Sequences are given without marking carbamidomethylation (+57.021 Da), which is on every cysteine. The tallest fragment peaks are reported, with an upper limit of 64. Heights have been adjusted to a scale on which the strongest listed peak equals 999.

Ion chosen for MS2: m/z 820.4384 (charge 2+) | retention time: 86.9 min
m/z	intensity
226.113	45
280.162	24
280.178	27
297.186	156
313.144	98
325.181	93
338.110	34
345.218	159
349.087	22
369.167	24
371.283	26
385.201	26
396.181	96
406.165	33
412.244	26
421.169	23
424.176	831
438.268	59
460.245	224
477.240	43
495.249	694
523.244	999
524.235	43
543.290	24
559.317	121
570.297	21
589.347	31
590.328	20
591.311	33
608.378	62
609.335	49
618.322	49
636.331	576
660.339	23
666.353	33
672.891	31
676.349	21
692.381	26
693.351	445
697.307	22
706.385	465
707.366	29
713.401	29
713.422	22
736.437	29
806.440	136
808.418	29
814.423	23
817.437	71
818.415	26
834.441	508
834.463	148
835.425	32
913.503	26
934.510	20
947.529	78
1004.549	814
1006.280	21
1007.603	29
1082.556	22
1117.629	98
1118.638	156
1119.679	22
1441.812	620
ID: [-17.0265]-QSPQVLGLQFVDGIR
Est. probability: 0.99
Runners-up: none
Elemental formula: C74H118N20O22
Error: -6.5 ppm
Explained intensity: 72%
Backbone bonds with an ion: 11 of 14
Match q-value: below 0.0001
Precursor neutral mass: 1638.862 Da
Residues whose order the peaks leave open: Q1-S2, G13-R15
Explained peaks: y3 = 345.218 | b4-H2O = 406.165 | b4 = 424.176 | internal-PQVL = 438.268 | y4 = 460.245 | b5 = 523.244 | y5 = 559.317 | internal-PQVLGL = 608.378 | b6-H2O = 618.322 | b6 = 636.331 | y12(2+) = 672.891 | b7 = 693.351 | y6 = 706.385 | b8 = 806.440 | y7 = 834.441 | b9 = 934.510 | y8 = 947.529 | y9 = 1004.549 | y10 = 1117.629 | y13 = 1441.812

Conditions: Cleavage enzyme: trypsin.